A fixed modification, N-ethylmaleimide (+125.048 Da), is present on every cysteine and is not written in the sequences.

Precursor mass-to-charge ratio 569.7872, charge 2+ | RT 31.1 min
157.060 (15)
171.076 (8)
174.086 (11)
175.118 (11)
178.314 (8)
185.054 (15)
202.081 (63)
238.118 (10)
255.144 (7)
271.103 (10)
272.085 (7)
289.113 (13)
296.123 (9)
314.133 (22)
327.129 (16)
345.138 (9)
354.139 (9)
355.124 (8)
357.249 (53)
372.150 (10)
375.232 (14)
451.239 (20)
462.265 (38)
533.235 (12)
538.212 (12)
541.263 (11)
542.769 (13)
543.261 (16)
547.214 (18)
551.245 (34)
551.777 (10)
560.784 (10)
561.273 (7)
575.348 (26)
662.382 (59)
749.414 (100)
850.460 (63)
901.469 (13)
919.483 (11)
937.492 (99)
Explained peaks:
y1	175.118
y3	375.232
y4	462.265
y5	575.348
y6	662.382
y7	749.414
y8	850.460
y9	937.492
b2	202.081
b3	289.113
y9-H2O	919.483
b2-NH3	185.054
b3-H2O	271.103
b3-NH3	272.085
b4-H2O	372.150
a2	174.086
prec-H2O^2	560.784
prec-NH3^2	561.273
What it could be:
  SNSTSSLSSLR, confident
Modifications: none; Theoretical neutral mass: 1137.5626 Da; Precursor mass error: -2.4 ppm; Bonds covered: 8 of 10; Precursor neutral mass: 1137.560 Da; Residues the ladder does not order: S1-N2, S9-L10

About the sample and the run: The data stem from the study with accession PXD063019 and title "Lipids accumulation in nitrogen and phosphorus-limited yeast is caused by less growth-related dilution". Species listed for the study: Yarrowia lipolytica and Rhodotorula toruloides. Recorded for this sample: strain: IFO0880; material: cells; method: label-free data-dependent acquisition, Orbitrap Fusion Lumos. Peptides were generated by digestion with trypsin. Acquired with HCD fragmentation.